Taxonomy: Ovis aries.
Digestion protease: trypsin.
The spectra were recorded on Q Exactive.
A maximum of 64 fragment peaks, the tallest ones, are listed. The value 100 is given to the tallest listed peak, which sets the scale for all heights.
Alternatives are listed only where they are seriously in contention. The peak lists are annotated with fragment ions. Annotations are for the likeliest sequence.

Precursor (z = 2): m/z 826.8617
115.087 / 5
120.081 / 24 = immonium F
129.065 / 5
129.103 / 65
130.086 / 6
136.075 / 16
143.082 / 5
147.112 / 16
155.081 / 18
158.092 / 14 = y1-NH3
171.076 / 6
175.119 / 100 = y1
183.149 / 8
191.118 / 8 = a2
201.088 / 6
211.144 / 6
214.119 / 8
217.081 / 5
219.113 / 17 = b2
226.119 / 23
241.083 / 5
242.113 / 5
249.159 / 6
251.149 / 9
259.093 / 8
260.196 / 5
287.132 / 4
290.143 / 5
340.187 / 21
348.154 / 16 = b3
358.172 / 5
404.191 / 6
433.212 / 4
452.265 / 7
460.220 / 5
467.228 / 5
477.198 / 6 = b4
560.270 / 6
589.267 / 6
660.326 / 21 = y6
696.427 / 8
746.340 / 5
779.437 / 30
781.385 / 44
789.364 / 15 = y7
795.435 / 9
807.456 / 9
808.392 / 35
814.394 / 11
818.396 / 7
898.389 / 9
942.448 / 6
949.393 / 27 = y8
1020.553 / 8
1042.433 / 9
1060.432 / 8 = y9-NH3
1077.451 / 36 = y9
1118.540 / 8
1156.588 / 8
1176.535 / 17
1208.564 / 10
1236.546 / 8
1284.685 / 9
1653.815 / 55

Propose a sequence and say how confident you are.
FAEEVQC(+57.02)EGGSFHR [secure]

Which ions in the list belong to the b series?
b2, b3 and b4.

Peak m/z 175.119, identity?
The ion at m/z 175.119 is y1, corresponding to the last residue (R), charge 1+.

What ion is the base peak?
m/z 175.119, ion y1, the last residue (R), charge 1+.